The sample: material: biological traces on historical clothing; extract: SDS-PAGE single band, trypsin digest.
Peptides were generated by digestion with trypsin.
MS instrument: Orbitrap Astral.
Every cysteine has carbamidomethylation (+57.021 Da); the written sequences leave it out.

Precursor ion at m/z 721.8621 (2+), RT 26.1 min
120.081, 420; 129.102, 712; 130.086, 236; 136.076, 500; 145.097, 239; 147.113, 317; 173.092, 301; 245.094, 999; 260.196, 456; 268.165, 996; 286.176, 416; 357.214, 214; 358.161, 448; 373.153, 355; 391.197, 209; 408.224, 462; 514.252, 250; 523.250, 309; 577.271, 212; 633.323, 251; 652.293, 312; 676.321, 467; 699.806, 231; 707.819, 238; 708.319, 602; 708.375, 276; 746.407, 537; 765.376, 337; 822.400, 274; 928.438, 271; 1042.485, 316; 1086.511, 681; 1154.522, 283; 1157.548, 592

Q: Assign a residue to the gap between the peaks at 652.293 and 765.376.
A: Observed difference: 113.083. Matching residue: leucine or isoleucine (L/I). Residue mass: 113.084.

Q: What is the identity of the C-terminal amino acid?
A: It is lysine (K).

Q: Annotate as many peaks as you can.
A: y1 +K at 147.113 | y3 +NF at 408.224 | y4 +D at 523.250 | y5 +E at 652.293 | y6 +L at 765.376 | y7 +Y at 928.438 | y9 +GT at 1086.511 | y10 +A at 1157.548 | b2 +AT at 173.092 | b3 +L at 286.176 | b4 +A at 357.214 | y1-H2O at 129.102 | y1-NH3 at 130.086 | y3-NH3 at 391.197 | b3-H2O at 268.165 | a2 at 145.097 | internal LED at 358.161 | imm F at 120.081 | imm Y at 136.076

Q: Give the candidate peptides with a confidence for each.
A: ATLAGTYLEDNFK, 0.99
Further peaks fit a co-eluting peptide: FKDEIIPM(ox)QGYDENGFLK/3 at m/z 720.68, with y2 at 260.196 | b5 at 633.323 | b6 at 746.407 | y7 at 822.400 | y9 at 1042.485